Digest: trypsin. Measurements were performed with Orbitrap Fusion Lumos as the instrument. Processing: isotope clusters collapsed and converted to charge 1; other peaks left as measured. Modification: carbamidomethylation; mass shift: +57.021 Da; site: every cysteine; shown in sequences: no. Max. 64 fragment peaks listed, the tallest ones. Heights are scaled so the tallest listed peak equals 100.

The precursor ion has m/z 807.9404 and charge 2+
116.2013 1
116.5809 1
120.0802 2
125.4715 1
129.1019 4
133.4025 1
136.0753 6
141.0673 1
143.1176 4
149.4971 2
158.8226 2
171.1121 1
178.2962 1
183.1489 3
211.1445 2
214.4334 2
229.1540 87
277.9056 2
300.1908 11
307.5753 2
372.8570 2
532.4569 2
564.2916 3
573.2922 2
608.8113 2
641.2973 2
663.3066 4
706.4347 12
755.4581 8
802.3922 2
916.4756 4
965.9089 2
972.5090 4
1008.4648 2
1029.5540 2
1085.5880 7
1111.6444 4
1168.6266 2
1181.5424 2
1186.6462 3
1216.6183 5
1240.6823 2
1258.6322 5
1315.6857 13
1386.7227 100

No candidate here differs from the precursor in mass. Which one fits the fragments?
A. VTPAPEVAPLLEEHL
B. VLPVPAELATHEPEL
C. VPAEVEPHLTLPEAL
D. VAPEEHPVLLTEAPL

D, namely VAPEEHPVLLTEAPL.

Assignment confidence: 99%
Interpreted peaks: a2+ 143.1176, b2+ 171.1121, y2-H2O+ 211.1445, y2+ 229.1540, y3+ 300.1908, b6+ 663.3066, b9+ 972.5090, b10+ 1085.5880, b11-H2O+ 1168.6266, b11+ 1186.6462, b12+ 1315.6857, b13+ 1386.7227